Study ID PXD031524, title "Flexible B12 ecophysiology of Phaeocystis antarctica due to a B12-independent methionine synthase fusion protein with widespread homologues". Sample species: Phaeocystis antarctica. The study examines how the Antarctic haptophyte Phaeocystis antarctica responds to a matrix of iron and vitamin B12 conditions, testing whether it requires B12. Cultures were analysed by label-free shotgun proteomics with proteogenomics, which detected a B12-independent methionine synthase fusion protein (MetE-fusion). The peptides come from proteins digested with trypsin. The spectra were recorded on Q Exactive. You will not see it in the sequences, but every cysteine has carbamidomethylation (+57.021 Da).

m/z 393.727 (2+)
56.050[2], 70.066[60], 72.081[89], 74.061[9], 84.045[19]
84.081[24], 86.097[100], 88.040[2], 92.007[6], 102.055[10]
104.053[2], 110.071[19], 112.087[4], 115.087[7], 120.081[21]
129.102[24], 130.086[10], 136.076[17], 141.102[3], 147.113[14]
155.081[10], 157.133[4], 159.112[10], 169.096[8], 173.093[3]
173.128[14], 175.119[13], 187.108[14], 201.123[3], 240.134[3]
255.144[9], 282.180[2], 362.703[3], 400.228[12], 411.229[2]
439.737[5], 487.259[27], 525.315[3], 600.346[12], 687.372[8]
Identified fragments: 175.119 = y1 +R, 400.228 = y4 +GAP, 487.259 = y5 +S, 600.346 = y6 +L, 687.372 = y7 +S, 187.108 = b2 +VS, 255.144 = y2-NH3, 169.096 = b2-H2O, 282.180 = b3-H2O, 159.112 = a2, 173.128 = internal SL-CO, 201.123 = internal SL, 70.066 = Imm-P, 72.081 = Imm-V, 86.097 = Imm-L/I, 112.087 = Imm-R-NH3
Likeliest peptide: VSLSGAPR
Reliability: 99%
PTMs: none | Matched intensity: 63% | Bond coverage: 5 of 7 | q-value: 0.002 | Protein's organism: Phaeocystis antarctica | Measured neutral mass: 785.439 Da